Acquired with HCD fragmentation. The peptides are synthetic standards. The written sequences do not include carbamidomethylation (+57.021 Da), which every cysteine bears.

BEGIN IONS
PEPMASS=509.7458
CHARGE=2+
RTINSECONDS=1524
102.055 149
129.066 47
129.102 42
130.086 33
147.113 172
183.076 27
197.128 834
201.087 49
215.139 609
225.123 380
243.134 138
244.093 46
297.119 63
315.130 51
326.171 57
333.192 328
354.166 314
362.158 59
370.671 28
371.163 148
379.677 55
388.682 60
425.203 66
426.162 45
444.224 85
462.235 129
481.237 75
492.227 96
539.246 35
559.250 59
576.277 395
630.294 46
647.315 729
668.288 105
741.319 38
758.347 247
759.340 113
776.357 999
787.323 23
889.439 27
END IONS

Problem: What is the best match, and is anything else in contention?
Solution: EIEANEWK
Probability correct: 0.99

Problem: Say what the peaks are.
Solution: 102.06 a1; 129.10 y1-H2O; 130.09 y1-NH3; 147.11 y1; 183.08 int(EA-H2O); 201.09 int(EA); 215.14 a2; 225.12 b2-H2O; 243.13 b2; 244.09 int(NE); 297.12 int(EAN-H2O); 315.13 int(EAN); 333.19 y2; 354.17 b3-H2O; 379.68 y6-H2O^2+; 388.68 y6^2+; 425.20 b4-H2O; 444.22 y3-H2O; 462.24 y3; 539.25 b5-H2O; 559.25 y4-NH3; 576.28 y4; 630.29 y5-NH3; 647.32 y5; 668.29 b6-H2O; 758.35 y6-H2O; 776.36 y6; 889.44 y7

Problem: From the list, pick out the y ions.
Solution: y1, y2, y3, y4, y5, y6 and y7.

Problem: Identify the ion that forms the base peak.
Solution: What appears at m/z 776.357 is y6, namely the last 6 residues (EANEWK), charge 1+.

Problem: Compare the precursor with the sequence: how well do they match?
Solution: The expected m/z is 509.7456, making the error +0.3 ppm.

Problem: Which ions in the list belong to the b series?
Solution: b2.